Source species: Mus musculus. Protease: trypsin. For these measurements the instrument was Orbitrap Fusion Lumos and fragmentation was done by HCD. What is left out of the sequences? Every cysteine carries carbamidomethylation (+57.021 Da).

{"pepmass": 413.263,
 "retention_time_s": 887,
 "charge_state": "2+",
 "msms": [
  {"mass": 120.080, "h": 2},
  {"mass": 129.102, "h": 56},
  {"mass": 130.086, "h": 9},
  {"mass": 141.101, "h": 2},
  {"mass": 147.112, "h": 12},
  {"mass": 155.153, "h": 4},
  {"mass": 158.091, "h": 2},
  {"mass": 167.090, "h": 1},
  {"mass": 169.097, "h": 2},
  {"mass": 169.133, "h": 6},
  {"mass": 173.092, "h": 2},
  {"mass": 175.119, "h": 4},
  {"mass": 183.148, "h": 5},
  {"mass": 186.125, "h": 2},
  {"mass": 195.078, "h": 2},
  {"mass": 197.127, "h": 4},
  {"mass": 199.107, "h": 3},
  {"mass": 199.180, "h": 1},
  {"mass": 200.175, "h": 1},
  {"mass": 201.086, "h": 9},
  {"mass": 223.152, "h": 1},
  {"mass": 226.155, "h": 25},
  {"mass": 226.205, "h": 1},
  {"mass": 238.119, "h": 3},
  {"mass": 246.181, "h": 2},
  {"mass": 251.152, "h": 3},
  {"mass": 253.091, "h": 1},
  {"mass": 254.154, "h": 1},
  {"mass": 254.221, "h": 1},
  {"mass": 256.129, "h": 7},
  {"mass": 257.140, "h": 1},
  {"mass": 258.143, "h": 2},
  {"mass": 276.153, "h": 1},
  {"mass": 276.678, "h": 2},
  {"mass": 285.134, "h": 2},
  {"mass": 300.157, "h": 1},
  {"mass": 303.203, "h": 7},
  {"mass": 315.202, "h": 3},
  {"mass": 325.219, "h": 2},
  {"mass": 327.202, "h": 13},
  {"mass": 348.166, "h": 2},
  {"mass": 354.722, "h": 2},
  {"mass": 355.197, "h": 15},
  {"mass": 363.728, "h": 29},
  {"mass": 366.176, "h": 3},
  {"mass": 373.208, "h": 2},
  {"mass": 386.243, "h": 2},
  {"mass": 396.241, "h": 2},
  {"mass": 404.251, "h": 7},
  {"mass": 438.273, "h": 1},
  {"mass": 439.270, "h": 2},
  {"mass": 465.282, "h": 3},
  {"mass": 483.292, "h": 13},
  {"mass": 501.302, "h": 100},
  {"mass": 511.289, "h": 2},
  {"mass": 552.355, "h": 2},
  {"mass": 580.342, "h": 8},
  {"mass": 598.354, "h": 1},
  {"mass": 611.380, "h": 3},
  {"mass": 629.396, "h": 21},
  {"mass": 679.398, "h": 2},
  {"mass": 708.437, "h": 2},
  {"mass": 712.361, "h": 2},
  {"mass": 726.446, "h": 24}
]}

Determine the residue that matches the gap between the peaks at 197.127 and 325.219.
The gap amounts to 128.092; the matching residue is lysine (K) at residue mass 128.095.

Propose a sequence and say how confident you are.
VPKPTGVK
ID confidence: confident

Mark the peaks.
y1: 147.112
y2: 246.181
y3: 303.203
y4: 404.251
y5: 501.302
y5^2: 251.152
y6: 629.396
y6^2: 315.202
y7: 726.446
y7^2: 363.728
b2: 197.127
b3: 325.219
b6: 580.342
y1-H2O: 129.102
y1-NH3: 130.086
y4-H2O: 386.243
y5-H2O: 483.292
y6-H2O: 611.380
y7-H2O: 708.437
y7-H2O^2: 354.722
a2: 169.133
PT internal: 199.107
PK internal: 226.155
PTG-H2O internal: 238.119
PTG internal: 256.129
TGV internal: 258.143
KPT internal: 327.202
PTGV internal: 355.197

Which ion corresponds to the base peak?
The ion y5 gives the peak at m/z 501.302; it corresponds to the last 5 residues (PTGVK), charge 1+.

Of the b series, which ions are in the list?
b2, b3 and b6.

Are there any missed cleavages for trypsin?
None.

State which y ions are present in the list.
y1, y2, y3, y4, y5, y6 and y7.